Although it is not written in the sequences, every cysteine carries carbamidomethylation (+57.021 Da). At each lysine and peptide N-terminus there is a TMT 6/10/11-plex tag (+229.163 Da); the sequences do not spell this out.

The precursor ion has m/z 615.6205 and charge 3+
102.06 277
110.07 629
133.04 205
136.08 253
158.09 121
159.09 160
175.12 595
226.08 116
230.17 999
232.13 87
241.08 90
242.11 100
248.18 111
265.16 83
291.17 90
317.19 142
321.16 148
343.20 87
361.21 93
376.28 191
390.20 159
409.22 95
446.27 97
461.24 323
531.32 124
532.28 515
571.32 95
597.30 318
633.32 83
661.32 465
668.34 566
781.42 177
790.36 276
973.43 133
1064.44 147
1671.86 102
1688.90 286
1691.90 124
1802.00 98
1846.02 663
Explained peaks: y1 = 175.12, y3 = 409.22, y5 = 597.30, y6 = 668.34, y7 = 781.42, b1 = 390.20, b2 = 461.24, b3 = 532.28, b4 = 661.32, b5 = 790.36, b7 = 1064.44, y1-NH3 = 158.09, y2-NH3 = 321.16, a4 = 633.32, imm E = 102.06, imm C(cam) = 133.04, imm Y = 136.08, intact tag = 230.17
Best candidate: CAAEENCLASTAYR - 99%
PTMs: only the fixed ones
Elemental formula: C72[13C]4H122N21[15N]O27S2
Precursor error: +0.1 ppm
Backbone bonds with an ion: 10 of 13
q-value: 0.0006
Protein: Protein-lysine 6-oxidase (LOX, P28300)
Location: 238-251
Organism: Homo sapiens

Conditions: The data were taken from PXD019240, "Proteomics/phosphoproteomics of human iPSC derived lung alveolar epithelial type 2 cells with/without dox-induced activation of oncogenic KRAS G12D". The biological source of the sample is Homo sapiens. The peptides result from digestion with trypsin. Acquisition was done on Q Exactive HF-X. Multiply charged fragments may be listed at their singly charged m/z, since the data were charge-deconvoluted.